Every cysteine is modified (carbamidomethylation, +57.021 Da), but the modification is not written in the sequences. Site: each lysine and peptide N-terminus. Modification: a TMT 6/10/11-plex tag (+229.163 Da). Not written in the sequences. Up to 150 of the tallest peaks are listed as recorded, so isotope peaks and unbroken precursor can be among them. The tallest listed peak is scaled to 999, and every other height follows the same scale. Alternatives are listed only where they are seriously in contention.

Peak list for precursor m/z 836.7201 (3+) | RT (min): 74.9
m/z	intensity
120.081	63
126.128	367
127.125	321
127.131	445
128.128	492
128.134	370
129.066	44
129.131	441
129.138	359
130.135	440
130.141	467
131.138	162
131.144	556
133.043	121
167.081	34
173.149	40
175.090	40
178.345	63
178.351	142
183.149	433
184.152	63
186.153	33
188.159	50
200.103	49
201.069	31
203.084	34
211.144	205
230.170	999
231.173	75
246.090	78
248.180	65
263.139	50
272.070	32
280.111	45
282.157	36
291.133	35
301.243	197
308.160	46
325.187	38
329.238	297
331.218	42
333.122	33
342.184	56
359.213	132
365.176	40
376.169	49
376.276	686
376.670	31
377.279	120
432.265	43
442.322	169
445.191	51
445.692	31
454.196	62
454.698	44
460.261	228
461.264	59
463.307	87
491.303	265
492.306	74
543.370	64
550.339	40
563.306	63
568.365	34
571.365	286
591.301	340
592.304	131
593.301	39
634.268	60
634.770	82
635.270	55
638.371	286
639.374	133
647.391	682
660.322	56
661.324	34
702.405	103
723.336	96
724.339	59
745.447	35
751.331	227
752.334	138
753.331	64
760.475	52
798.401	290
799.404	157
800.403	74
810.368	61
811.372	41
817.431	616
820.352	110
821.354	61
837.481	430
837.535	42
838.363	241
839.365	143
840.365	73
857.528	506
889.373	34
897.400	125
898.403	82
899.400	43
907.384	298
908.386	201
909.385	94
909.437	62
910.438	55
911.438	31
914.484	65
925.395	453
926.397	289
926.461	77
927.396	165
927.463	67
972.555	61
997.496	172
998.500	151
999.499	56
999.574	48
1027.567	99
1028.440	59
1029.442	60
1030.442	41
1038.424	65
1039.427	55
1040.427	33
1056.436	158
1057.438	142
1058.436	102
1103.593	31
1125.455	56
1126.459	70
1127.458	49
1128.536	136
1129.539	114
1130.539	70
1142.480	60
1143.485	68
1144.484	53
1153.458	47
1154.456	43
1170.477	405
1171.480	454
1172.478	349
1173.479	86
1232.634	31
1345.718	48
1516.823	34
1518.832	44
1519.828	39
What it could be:
#1 ETMCSSMNPIMAQCFDK [near certain]
PTMs: only the fixed ones | Bond coverage: 15 of 16 | Protein: Unconventional myosin-Ic (Myo1c, Q9WTI7) | Species: Mus musculus | Measured neutral mass: 2507.138 Da | Residues whose order the peaks leave open: P9-I10
Assigned peaks:
m/z 120.081: immonium F
m/z 126.128: reporter
m/z 127.125: reporter
m/z 127.131: reporter
m/z 128.128: reporter
m/z 128.134: reporter
m/z 129.131: reporter
m/z 129.138: reporter
m/z 130.135: reporter
m/z 130.141: reporter
m/z 131.138: reporter
m/z 131.144: reporter
m/z 133.043: immonium C(cam)
m/z 230.170: tag ion
m/z 231.173: tag ion isotope
m/z 325.187: int NPI
m/z 331.218: a1
m/z 333.122: int SMN
m/z 342.184: int PIM
m/z 359.213: b1
m/z 376.276: y1
m/z 377.279: y1 isotope
m/z 432.265: a2
m/z 460.261: b2
m/z 461.264: b2 isotope
m/z 491.303: y2
m/z 492.306: y2 isotope
m/z 563.306: a3
m/z 591.301: b3
m/z 592.304: b3 isotope
m/z 593.301: b3 2nd isotope
m/z 638.371: y3
m/z 639.374: y3 isotope
m/z 723.336: a4
m/z 724.339: a4 isotope
m/z 751.331: b4
m/z 752.334: b4 isotope
m/z 753.331: b4 2nd isotope
m/z 798.401: y4
m/z 799.404: y4 isotope
m/z 800.403: y4 2nd isotope
m/z 810.368: a5
m/z 811.372: a5 isotope
m/z 820.352: b5-18
m/z 821.354: b5-18 isotope
m/z 838.363: b5
m/z 839.365: b5 isotope
m/z 840.365: b5 2nd isotope
m/z 897.400: a6
m/z 898.403: a6 isotope
m/z 899.400: a6 2nd isotope
m/z 907.384: b6-18
m/z 908.386: b6-18 isotope
m/z 909.385: b6-18 2nd isotope
m/z 909.437: y5-17
m/z 910.438: y5-17 isotope
m/z 911.438: y5-17 2nd isotope
m/z 925.395: b6
m/z 926.397: b6 isotope
m/z 926.461: y5
m/z 927.396: b6 2nd isotope
m/z 927.463: y5 isotope
m/z 997.496: y6
m/z 998.500: y6 isotope
m/z 999.499: y6 2nd isotope
m/z 1028.440: a7
m/z 1029.442: a7 isotope
m/z 1030.442: a7 2nd isotope
m/z 1038.424: b7-18
m/z 1039.427: b7-18 isotope
m/z 1040.427: b7-18 2nd isotope
m/z 1056.436: b7
m/z 1057.438: b7 isotope
m/z 1058.436: b7 2nd isotope
m/z 1128.536: y7
m/z 1129.539: y7 isotope
m/z 1130.539: y7 2nd isotope
m/z 1142.480: a8
m/z 1143.485: a8 isotope
m/z 1144.484: a8 2nd isotope
m/z 1153.458: b8-17
m/z 1154.456: b8-17 isotope
m/z 1170.477: b8
m/z 1171.480: b8 isotope
m/z 1172.478: b8 2nd isotope
m/z 1173.479: b8 3rd isotope

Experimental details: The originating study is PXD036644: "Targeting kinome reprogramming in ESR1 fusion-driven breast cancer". The study covers Homo sapiens and Mus musculus. Recorded for this sample: material: patient-derived xenograft tumor; clinical group: ER-positive breast cancer; fraction: 04. Protein digestion was performed with trypsin. Data were collected with HCD fragmentation on LTQ Orbitrap.